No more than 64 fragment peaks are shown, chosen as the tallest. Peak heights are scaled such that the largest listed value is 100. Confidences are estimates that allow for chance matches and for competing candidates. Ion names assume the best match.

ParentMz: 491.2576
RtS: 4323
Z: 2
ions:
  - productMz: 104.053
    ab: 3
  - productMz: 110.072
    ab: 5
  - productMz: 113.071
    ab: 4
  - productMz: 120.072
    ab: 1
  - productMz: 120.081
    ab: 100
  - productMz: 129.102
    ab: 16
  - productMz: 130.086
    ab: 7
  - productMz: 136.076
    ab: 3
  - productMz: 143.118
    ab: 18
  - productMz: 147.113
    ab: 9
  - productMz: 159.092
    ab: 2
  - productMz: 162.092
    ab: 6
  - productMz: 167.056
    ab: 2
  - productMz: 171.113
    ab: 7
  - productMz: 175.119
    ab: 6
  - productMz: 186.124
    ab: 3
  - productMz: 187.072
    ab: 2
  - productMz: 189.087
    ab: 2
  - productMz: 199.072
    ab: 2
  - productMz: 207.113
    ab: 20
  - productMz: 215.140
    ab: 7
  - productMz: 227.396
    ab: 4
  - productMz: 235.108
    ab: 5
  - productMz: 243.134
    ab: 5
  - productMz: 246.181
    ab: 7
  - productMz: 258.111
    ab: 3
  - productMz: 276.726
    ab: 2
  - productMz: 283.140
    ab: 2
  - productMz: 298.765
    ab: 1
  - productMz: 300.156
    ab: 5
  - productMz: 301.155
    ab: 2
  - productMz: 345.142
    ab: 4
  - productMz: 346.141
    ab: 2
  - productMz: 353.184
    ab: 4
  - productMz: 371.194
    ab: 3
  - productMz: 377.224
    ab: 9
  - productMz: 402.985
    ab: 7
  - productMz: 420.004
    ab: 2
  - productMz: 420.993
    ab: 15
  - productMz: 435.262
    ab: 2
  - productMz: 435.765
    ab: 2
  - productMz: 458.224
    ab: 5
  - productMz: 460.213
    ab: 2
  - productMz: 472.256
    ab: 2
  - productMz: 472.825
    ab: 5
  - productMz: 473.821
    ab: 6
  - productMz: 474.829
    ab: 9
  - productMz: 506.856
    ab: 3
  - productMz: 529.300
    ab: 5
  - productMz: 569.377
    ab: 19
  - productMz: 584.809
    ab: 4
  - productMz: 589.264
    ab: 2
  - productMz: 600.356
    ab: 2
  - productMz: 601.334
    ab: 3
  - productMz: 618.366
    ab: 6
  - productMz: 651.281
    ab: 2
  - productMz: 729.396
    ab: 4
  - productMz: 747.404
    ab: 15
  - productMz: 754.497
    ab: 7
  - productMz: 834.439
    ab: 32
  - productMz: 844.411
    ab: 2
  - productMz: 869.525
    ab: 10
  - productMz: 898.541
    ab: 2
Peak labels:
- 147.113: y1
- 246.181: y2
- 377.224: y3
- 618.366: y5
- 747.404: y6
- 834.439: y7
- 235.108: b2
- 129.102: y1-H2O
- 130.086: y1-NH3
- 601.334: y5-NH3
- 729.396: y6-H2O
- 346.141: b3-H2O
- 207.113: a2
- 258.111: EQ internal
- 345.142: SEQ internal
- 353.184: EQL-H2O internal
- 371.194: EQL internal
- 458.224: SEQL internal
- 472.256: QLMV internal
- 104.053: imm M
- 120.081: imm F
Assignment: FSEQLMVK (prob. 99%)
Calculated mass: 980.5001 Da
Error: +0.6 ppm
Explained intensity: 57%
Bonds covered: 6 of 7
Protein: Cps2T (cps2T, Q9ZII4)
Location: 151-158
Species: Streptococcus pneumoniae
Stretches of unproven order: Q4-L5

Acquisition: This sample is of Streptococcus pneumoniae D39 origin. Proteins were cut into peptides with trypsin. These spectra were measured on Orbitrap Exploris 480.